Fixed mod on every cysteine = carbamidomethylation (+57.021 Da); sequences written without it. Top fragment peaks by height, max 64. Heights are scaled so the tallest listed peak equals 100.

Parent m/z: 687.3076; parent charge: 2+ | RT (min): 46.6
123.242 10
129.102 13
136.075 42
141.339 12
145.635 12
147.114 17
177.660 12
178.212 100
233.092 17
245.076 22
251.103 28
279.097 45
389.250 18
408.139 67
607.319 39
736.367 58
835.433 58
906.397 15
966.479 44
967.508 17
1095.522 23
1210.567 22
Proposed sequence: YDEMVESMK[+114.0429]K
ID confidence: secure, 98%
Molecular formula: C57H92N14O21S2
Precursor error: +0.3 ppm
Matched intensity: 72%
Cleavages seen: 8 of 9
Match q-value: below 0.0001
Taxon: Homo sapiens
Neutral mass: 1372.601 Da
Assigned peaks:
y1	147.11
y2	389.25
y4	607.32
y5	736.37
y6	835.43
y7	966.48
y8	1095.52
y9	1210.57
b2	279.10
b3	408.14
y1-H2O	129.10
a2	251.10
int(DE)	245.08
immonium Y	136.08

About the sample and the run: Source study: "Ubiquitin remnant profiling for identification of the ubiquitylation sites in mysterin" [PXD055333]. In terms of species, the sample is from Homo sapiens. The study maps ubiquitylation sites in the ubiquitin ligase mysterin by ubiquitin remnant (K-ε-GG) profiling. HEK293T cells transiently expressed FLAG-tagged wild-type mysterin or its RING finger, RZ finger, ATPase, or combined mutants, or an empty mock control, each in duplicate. The sample: strain: HEK293T; material: cells; genotype: mysterin wild type overexpression; extract: K-ε-GG ubiquitin remnant peptide enrichment. The protease used was trypsin. For these measurements the instrument was Orbitrap Fusion Lumos and fragmentation was done by HCD.